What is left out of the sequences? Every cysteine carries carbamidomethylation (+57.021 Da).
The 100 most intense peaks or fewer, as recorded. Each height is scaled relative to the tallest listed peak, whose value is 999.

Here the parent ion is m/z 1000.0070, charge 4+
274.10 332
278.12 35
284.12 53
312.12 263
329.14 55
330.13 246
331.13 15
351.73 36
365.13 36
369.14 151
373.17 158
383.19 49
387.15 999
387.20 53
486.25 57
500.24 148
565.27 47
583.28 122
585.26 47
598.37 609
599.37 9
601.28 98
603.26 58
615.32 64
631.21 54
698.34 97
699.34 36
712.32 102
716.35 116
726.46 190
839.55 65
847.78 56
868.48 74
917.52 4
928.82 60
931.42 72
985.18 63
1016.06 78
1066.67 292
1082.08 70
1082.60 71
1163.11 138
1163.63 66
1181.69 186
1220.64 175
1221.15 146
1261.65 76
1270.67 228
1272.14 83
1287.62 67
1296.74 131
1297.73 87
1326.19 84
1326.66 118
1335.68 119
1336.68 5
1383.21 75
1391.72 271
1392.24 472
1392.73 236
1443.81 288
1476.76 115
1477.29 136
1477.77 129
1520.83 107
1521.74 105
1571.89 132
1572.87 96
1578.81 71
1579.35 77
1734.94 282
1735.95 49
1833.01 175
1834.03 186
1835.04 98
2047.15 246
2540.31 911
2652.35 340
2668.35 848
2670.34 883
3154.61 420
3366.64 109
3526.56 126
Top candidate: (+42.01)-ASEGITEIDSGLIETNYDNVVYKFDDLNLKPNIVR
Estimated probability: 99%
Mods: acetylation on the N-terminus
Calculated mass: 3996.0004 Da
Precursor error: -0.4 ppm
Explained intensity: 63%
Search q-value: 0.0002
From protein: ATP-dependent RNA helicase eIF4A (TIF1, P87206)
Neutral mass: 3995.999 Da
Stretches of unproven order: A1-E3, E7-I8, D9-S10, G11-L12, I13-E14, T15-N16, Y17-D18, N19-V20, L27-N28, P31-R35
Peak assignments:
274.10 SEG internal
312.12 b3-H2O+
329.14 DNV internal
330.13 b3+
331.13 b3+ 13C
369.14 b4-H2O+
373.17 IDSG internal
387.15 b4+
500.24 b5+
583.28 b6-H2O+
598.37 y5+
599.37 y5+ 13C
601.28 b6+
712.32 b7-H2O+
726.46 y6+
839.55 y7+
917.52 y15++
1066.67 y9+
1163.11 y19++
1181.69 y10+
1261.65 y21-H2O++
1270.67 y21++
1296.74 y11+
1297.73 y11+ 13C
1326.19 y22-H2O++
1326.66 y22-NH3++
1383.21 y23-NH3++
1391.72 y23++
1392.24 y23++ 13C
1392.73 y23++ 13C2
1443.81 y12+
1476.76 y25++
1571.89 y13+
1734.94 y14+
1735.95 y14+ 13C
2047.15 y17+
2540.31 y21+
2652.35 y22-NH3+
3154.61 y27+

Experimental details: This sample is of Candida albicans origin. Sample details: strain: T0; genotype: wild type; material: cells; medium: YPD; time: exponential phase (OD 1.0-1.5). The proteins underwent trypsin digestion. The experiment used Q Exactive as its mass spectrometer.